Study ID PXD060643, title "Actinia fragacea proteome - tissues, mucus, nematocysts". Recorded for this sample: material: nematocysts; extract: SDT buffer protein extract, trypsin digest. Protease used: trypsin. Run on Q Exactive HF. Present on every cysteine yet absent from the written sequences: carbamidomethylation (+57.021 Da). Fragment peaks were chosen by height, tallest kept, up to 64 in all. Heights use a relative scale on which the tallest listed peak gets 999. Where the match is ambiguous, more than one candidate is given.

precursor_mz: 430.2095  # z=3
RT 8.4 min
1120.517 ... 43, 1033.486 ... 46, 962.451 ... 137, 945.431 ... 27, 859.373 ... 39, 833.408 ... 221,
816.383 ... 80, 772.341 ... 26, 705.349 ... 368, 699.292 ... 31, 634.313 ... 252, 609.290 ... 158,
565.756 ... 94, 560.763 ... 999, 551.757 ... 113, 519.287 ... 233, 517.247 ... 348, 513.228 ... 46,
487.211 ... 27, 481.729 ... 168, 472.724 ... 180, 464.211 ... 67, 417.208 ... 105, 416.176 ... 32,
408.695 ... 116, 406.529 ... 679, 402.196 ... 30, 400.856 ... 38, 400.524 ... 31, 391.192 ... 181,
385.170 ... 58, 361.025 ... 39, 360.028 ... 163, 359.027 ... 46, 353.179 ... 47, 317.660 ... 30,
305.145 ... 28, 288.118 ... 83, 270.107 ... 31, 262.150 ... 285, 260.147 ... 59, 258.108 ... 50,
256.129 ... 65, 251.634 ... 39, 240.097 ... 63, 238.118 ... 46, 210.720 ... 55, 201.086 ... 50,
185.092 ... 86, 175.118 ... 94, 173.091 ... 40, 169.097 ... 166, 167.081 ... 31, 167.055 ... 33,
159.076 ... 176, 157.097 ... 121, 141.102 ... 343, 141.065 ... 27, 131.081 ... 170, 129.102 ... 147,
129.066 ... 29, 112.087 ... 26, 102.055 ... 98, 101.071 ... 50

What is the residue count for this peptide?
Residue count: 12.

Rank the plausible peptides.
APSAEQADKESR (confidence 99%)

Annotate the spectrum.
101.071: immonium Q, 102.055: immonium E, 112.087: immonium R-17, 131.081: SA-28 internal, 141.065: SA-18 internal, 141.102: a2, 157.097: PS-28 internal, 159.076: SA internal, 167.081: PS-18 internal, 169.097: b2, 173.091: AE-28 internal, 175.118: y1, 185.092: PS internal, 201.086: AE internal, 238.118: b3-18, 240.097: EQ-18 internal, 251.634: y4-17(2+), 256.129: b3, 258.108: EQ internal, 260.147: y4(2+), 262.150: y2, 270.107: SAE-18 internal, 288.118: SAE internal, 317.660: y5(2+), 353.179: y6(2+), 385.170: PSAE internal, 391.192: y3, 406.529: y11(3+), 408.695: y7-17(2+), 416.176: SAEQ internal, 417.208: y7(2+), 472.724: y8-18(2+), 481.729: y8(2+), 513.228: PSAEQ internal, 517.247: y9(2+), 519.287: y4, 551.757: y10-18(2+), 560.763: y10(2+), 609.290: y11(2+), 634.313: y5, 705.349: y6, 816.383: y7-17, 833.408: y7, 945.431: y8-17, 962.451: y8, 1033.486: y9, 1120.517: y10